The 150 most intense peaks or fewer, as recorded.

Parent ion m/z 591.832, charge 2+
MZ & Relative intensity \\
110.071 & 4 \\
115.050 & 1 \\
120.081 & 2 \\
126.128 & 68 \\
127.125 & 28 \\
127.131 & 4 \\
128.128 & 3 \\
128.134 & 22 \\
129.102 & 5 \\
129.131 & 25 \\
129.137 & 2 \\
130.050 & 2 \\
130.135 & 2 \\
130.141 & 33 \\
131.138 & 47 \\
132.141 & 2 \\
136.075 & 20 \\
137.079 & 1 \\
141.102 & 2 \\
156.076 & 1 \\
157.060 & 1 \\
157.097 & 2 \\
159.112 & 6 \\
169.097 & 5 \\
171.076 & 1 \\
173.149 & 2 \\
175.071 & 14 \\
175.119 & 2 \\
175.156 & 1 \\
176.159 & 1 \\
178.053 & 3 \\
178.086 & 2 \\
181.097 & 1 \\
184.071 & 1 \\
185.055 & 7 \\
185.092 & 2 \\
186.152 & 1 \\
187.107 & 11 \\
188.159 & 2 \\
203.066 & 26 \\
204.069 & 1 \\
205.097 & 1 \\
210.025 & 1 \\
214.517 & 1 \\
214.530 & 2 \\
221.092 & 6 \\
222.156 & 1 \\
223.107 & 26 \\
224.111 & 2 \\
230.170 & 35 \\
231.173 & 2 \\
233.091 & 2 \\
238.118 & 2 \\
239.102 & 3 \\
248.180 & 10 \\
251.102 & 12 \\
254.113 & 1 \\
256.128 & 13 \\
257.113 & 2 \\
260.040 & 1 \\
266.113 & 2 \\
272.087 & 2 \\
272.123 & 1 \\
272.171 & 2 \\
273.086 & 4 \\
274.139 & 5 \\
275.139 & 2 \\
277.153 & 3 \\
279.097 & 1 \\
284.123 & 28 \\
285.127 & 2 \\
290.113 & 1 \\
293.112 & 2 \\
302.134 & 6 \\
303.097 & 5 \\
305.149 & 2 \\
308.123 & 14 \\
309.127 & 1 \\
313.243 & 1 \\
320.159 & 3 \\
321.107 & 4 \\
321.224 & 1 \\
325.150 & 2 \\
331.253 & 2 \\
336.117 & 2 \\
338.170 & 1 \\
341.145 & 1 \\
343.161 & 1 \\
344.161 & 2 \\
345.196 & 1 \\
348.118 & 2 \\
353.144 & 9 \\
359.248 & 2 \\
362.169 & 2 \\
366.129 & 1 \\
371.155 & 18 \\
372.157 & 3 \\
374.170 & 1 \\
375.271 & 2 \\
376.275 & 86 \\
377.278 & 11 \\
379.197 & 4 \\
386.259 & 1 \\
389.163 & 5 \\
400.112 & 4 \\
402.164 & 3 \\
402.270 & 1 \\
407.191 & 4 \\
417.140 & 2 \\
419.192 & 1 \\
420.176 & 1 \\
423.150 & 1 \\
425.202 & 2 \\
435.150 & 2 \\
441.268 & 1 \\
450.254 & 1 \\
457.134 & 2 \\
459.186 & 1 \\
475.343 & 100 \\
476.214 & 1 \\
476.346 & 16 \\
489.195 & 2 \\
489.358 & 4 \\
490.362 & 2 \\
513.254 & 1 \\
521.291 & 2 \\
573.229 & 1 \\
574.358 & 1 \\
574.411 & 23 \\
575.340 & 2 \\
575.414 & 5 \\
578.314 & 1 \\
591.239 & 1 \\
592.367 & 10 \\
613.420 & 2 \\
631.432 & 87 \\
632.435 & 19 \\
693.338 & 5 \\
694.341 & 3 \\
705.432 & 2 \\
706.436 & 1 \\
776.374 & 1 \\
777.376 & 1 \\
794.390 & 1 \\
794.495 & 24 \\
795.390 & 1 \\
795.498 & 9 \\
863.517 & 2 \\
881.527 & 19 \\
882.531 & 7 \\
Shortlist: {"DSVSYGVVK[TMT6plex]": "99%"}
Modifications: a TMT 6/10/11-plex tag on K9
Bond coverage: 7 of 8
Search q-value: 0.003
Precursor neutral mass: 1181.649 Da
Peaks accounted for: reporter = 126.128, reporter = 127.125, reporter = 127.131, reporter = 128.128, reporter = 128.134, internal GV-CO = 129.102, reporter = 129.131, reporter = 129.137, reporter = 130.135, reporter = 130.141, reporter = 131.138, reporter M+1 = 132.141, Imm-Y = 136.075, Imm-Y M+1 = 137.079, internal GV = 157.097, internal SV-CO = 159.112, internal SV-H2O = 169.097, a2 = 175.071, b2-H2O = 185.055, internal SV = 187.107, b2 = 203.066, b2 M+1 = 204.069, internal YG = 221.092, internal SY-CO = 223.107, internal SY-CO M+1 = 224.111, tag ion = 230.170, tag ion M+1 = 231.173, internal SY-H2O = 233.091, internal SY = 251.102, a3 = 274.139, b3-H2O = 284.123, b3-H2O M+1 = 285.127, internal SYG-H2O = 290.113, b3 = 302.134, internal SYG = 308.123, internal SYG M+1 = 309.127, internal YGV = 320.159, y1-NH3 = 359.248, b4-H2O = 371.155, b4-H2O M+1 = 372.157, y1 = 376.275, y1 M+1 = 377.278, b4 = 389.163, internal VSYG = 407.191, y6^2+ = 441.268, y2 = 475.343, y2 M+1 = 476.346, y3 = 574.411, y3 M+1 = 575.414, y4-H2O = 613.420, y4 = 631.432, y4 M+1 = 632.435, y5 = 794.495, y5 M+1 = 795.498, y6-H2O = 863.517, y6 = 881.527, y6 M+1 = 882.531

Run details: Cleaved with trypsin.